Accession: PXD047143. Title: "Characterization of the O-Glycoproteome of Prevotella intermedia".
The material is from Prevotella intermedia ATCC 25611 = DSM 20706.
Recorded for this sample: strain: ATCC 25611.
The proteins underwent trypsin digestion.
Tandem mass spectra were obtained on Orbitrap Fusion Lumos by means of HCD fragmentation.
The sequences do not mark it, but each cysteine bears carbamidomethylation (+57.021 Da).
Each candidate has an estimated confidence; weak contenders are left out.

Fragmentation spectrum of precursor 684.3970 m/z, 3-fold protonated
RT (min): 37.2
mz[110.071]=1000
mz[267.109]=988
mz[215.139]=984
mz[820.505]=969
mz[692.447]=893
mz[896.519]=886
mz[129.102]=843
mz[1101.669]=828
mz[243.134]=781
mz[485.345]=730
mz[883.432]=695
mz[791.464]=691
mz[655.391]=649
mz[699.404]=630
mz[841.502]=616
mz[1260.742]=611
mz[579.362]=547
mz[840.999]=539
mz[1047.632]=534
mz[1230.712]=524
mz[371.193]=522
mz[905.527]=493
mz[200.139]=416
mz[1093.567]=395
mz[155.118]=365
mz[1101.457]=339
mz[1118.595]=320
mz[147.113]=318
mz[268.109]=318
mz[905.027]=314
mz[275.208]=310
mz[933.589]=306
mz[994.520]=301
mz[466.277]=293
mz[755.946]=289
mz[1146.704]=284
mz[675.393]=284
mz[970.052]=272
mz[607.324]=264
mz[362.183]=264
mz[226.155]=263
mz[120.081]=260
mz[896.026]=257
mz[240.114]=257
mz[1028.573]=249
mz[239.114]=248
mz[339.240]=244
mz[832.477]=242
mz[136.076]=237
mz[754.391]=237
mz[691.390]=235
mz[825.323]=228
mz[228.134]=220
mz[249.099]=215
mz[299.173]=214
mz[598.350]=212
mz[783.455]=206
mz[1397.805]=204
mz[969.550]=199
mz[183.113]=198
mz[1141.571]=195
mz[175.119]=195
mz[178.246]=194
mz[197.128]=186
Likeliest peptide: LEQVALHNVNIQILYRK (prob. 0.99)
Formula: C93H155N27O25
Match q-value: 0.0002
Precursor neutral mass: 2050.169 Da
Annotated peaks: immonium H = 110.071, y1-H2O = 129.102, immonium Y = 136.076, y1 = 147.113, internal QV-CO = 200.139, a2 = 215.139, internal QV = 228.134, b2 = 243.134, internal QVA = 299.173, b3 = 371.193, y3 = 466.277, y4 = 579.362, y5 = 692.447, y11++ = 699.404, y12++ = 755.946, y13++ = 791.464, y6 = 820.505, y14++ = 840.999, y14++ isotope = 841.502, y15-NH3++ = 896.519, y15++ = 905.027, y15++ isotope = 905.527, y7 = 933.589, y16++ = 969.550, y16++ isotope = 970.052, y8 = 1047.632, b10 = 1118.595, y9 = 1146.704, y10 = 1260.742, y11 = 1397.805